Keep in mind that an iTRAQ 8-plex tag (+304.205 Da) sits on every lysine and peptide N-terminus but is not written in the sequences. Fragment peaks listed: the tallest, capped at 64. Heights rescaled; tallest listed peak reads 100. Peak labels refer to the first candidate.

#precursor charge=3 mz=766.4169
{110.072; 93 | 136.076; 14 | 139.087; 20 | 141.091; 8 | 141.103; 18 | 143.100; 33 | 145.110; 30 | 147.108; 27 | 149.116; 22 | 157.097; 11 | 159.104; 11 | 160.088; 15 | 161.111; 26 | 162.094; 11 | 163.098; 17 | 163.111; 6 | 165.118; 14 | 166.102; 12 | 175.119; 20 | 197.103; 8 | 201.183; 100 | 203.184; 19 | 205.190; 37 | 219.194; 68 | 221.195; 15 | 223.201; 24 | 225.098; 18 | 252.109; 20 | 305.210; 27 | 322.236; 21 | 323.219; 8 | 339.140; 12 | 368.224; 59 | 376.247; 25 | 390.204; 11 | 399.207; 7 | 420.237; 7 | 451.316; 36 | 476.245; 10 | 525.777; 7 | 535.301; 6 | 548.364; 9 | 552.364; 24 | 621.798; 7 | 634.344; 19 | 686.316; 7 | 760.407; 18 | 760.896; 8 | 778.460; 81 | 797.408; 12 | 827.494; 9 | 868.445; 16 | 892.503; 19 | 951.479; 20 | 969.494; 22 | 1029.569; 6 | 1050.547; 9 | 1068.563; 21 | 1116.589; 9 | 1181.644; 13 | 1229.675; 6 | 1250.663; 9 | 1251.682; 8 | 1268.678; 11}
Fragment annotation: 110.072 = imm(H) | 136.076 = imm(Y) | 305.210 = tag ion | 339.140 = int SHN | 376.247 = b1 | 451.316 = y1 | 552.364 = y2 | 634.344 = b4 | 778.460 = y4 | 797.408 = b5 | 868.445 = b6 | 892.503 = y5 | 951.479 = b7-18 | 969.494 = b7 | 1029.569 = y6 | 1050.547 = b8-18 | 1068.563 = b8 | 1116.589 = y7 | 1181.644 = b9 | 1229.675 = y8 | 1250.663 = b10-18 | 1268.678 = b10
Best candidate: ASGNYATVISHNPETK [99%]
Modifications: only the fixed ones | Elemental formula: C86[13C]14H161N27[15N]2O32 | Monoisotopic mass: 2296.2273 Da | Bond coverage: 12 of 15 | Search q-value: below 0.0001 | Order not fixed by the main ion series: S2-N4, P13-E14

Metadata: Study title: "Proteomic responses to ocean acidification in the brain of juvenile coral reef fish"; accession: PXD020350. The sample derives from Acanthochromis polyacanthus. The sample: material: whole brain; time: juvenile, 5 weeks old; extract: protein, tryptic peptides, SCX fractionated; mixed channels: control and elevated CO2 (short-term, long-term, inter-generational) for sensitive and tolerant parental phenotypes. For digestion, trypsin was used. Instrument | Q Exactive HF.